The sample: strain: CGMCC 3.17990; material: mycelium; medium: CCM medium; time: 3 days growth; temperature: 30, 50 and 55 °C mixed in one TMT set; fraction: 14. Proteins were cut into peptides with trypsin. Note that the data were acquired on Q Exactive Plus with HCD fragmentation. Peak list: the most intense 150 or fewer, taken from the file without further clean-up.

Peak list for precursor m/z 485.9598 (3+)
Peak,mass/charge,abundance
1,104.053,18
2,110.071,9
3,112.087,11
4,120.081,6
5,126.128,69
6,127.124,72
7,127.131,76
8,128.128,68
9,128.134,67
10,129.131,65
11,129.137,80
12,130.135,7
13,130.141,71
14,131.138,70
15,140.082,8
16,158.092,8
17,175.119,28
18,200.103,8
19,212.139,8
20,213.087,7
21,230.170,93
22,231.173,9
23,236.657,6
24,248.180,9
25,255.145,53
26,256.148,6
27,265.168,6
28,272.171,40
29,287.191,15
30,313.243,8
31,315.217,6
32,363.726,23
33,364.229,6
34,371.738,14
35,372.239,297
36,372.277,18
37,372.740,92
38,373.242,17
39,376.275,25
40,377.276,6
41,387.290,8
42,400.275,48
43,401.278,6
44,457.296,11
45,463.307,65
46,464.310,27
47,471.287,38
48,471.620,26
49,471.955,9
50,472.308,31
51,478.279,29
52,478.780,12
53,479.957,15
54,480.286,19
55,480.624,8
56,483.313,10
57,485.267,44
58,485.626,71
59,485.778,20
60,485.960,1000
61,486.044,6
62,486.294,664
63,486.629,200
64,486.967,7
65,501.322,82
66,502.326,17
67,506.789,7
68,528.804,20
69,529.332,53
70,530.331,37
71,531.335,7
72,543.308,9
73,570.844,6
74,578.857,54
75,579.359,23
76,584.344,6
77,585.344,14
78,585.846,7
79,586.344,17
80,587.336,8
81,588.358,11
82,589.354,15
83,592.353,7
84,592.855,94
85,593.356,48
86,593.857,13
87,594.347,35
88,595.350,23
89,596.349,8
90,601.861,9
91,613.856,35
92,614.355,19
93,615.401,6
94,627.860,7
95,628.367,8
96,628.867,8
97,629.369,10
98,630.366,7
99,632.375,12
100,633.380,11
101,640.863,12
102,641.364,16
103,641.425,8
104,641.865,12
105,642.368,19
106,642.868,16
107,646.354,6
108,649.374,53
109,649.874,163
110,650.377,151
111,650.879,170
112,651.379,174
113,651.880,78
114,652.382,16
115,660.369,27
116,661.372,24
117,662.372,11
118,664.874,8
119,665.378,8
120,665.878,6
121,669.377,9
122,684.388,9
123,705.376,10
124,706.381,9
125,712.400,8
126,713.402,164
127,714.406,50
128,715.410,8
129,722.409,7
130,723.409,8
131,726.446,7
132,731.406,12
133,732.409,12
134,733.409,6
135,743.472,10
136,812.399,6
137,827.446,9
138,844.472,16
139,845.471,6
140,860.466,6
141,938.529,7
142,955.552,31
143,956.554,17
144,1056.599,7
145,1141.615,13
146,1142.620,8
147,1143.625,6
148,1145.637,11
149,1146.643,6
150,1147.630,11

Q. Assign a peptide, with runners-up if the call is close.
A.
#1 (tmt)-GITPDNK(tmt)PR | almost certain

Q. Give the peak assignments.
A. 485.960 -> p+++; 486.294 -> p+++ iso1; 372.239 -> y4++; 486.629 -> p+++ iso2; 713.402 -> b5; 592.855 -> b7++; 230.170 -> cleaved tag; 372.740 -> y4++ iso1; 501.322 -> b3; 129.137 -> tag reporter; 127.131 -> tag reporter; 127.124 -> tag reporter; 130.141 -> tag reporter; 131.138 -> tag reporter; 126.128 -> tag reporter; 128.128 -> tag reporter; 128.134 -> tag reporter; 129.131 -> tag reporter; 255.145 -> y2-NH3; 714.406 -> b5 iso1; 593.356 -> b7++ iso1; 400.275 -> b2; 272.171 -> y2; 955.552 -> y6; 472.308 -> int NK(tmt); 478.279 -> y6++; 175.119 -> y1; 363.726 -> y4-NH3++; 528.804 -> y7++; 480.286 -> p-NH3+++; 372.277 -> a2; 502.326 -> b3 iso1; 956.554 -> y6 iso1; 373.242 -> y4++ iso2; 287.191 -> b1; 479.957 -> p-H2O+++; 585.344 -> y8++; 593.857 -> b7++ iso2; 478.780 -> y6++ iso1; 632.375 -> b8-H2O++; 112.087 -> R-NH3 immonium; 743.472 -> y4; 483.313 -> b3-H2O; 231.173 -> cleaved tag iso1; 684.388 -> int PDNK(tmt); 827.446 -> b6; 587.336 -> int DNK(tmt); 480.624 -> p-NH3+++ iso1; 158.092 -> y1-NH3; 715.410 -> b5 iso2; 585.846 -> y8++ iso1; 486.967 -> p+++ iso3; 726.446 -> y4-NH3; 938.529 -> y6-NH3; 130.135 -> tag reporter; 213.087 -> int PD; 1056.599 -> y7; 364.229 -> y4-NH3++ iso1; 315.217 -> y3++; 256.148 -> y2-NH3 iso1; 584.344 -> b7-NH3++; 401.278 -> b2 iso1